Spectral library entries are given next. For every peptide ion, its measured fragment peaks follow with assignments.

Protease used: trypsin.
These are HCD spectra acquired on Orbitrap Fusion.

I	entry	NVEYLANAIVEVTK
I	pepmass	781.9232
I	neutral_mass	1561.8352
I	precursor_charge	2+
#mass/charge | Abundance | annotation
136.076 | 13.1 | immonium Y
141.102 | 12.7 | 
147.112 | 8.1 | y1
169.061 | 4.3 | 
169.097 | 12.1 | 
172.901 | 4.1 | 
173.424 | 14.0 | 
173.434 | 13.6 | 
174.160 | 4.5 | 
181.565 | 4.4 | 
186.088 | 6.1 | int. AN
186.124 | 100.0 | a2
187.108 | 4.3 | 
197.092 | 6.2 | b2-NH3
199.180 | 24.0 | 
214.119 | 63.1 | b2
221.690 | 4.2 | 
227.175 | 32.1 | 
228.973 | 4.1 | 
229.118 | 8.5 | int. VE
244.890 | 4.4 | 
248.161 | 15.5 | y2
252.034 | 4.5 | 
265.118 | 8.9 | int. EY-CO
277.117 | 5.2 | 
281.222 | 5.0 | 
284.124 | 7.8 | 
293.113 | 9.1 | int. EY
299.171 | 8.1 | int. LAN
300.157 | 5.0 | 
308.124 | 5.8 | 
326.134 | 8.4 | b3-NH3
326.246 | 5.6 | 
343.161 | 51.1 | b3
347.228 | 12.1 | y3
370.208 | 11.6 | int. LANA
397.850 | 5.3 | 
402.165 | 5.8 | 
458.261 | 5.7 | y4-H2O
469.276 | 9.6 | 
476.271 | 16.5 | y4
483.292 | 6.2 | 
506.224 | 15.0 | b4
527.281 | 5.7 | 
575.339 | 27.8 | y5
581.296 | 6.5 | 
638.316 | 5.0 | 
644.305 | 7.7 | 
646.354 | 5.8 | 
663.316 | 5.1 | 
688.424 | 16.7 | y6
697.381 | 5.8 | 
745.428 | 5.7 | 
758.403 | 18.0 | 
759.466 | 12.7 | y7
873.505 | 18.7 | y8
889.440 | 8.1 | 
944.540 | 50.8 | y9
1036.512 | 10.7 | 
1057.626 | 33.8 | y10
1165.557 | 7.7 | 
1220.686 | 25.6 | y11
1236.602 | 7.3 | 
1349.731 | 31.3 | y12
Certainty: confident

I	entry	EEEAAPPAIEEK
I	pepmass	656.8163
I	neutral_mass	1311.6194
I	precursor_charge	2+
#mass/charge | Abundance | annotation
129.102 | 1.5 | y1-H2O
141.102 | 1.6 | int. AP-CO
143.082 | 1.5 | int. AA
147.113 | 2.3 | y1
167.081 | 1.7 | 
169.097 | 3.4 | int. AP
173.092 | 2.2 | int. EA-CO
195.076 | 5.2 | 
201.087 | 11.6 | int. EA
213.087 | 8.2 | 
225.098 | 3.6 | 
231.098 | 13.3 | a2
232.141 | 3.9 | 
241.082 | 30.7 | b2-H2O
258.145 | 2.1 | y2-H2O
259.093 | 12.7 | b2
266.150 | 6.5 | int. APP
272.124 | 2.3 | int. EAA
276.155 | 3.0 | y2
282.181 | 1.9 | int. PAI
285.108 | 1.9 | 
312.119 | 4.2 | int. EEA-H2O
330.130 | 2.5 | int. EEA
342.130 | 4.4 | 
351.239 | 3.8 | 
352.114 | 5.5 | 
370.125 | 30.1 | b3-H2O
377.145 | 2.4 | 
379.234 | 8.8 | int. PPAI
383.156 | 1.5 | 
387.187 | 4.2 | y3-H2O
388.135 | 6.4 | b3
392.216 | 9.6 | y7++
395.156 | 2.6 | 
401.168 | 1.8 | int. EEAA
405.198 | 4.5 | y3
411.224 | 2.6 | int. PAIE
413.164 | 2.1 | 
414.151 | 1.8 | 
423.152 | 4.2 | 
441.162 | 14.1 | b4-H2O
450.271 | 2.2 | 
459.172 | 3.0 | b4
485.188 | 2.0 | 
508.277 | 9.0 | int. PPAIE
518.283 | 5.2 | y4
579.315 | 1.8 | 
589.320 | 2.7 | y5
609.326 | 1.9 | 
637.319 | 6.6 | int. PPAIEE
647.819 | 3.0 | 
659.347 | 2.2 | 
686.372 | 19.1 | y6
708.356 | 1.9 | 
730.384 | 2.6 | 
765.415 | 6.9 | y7-H2O
783.425 | 100.0 | y7
829.451 | 2.1 | 
854.462 | 16.5 | y8
900.489 | 1.5 | 
925.499 | 7.8 | y9
1054.539 | 4.5 | y10
1088.551 | 3.6 | 
1175.582 | 5.1 | 
Certainty: confident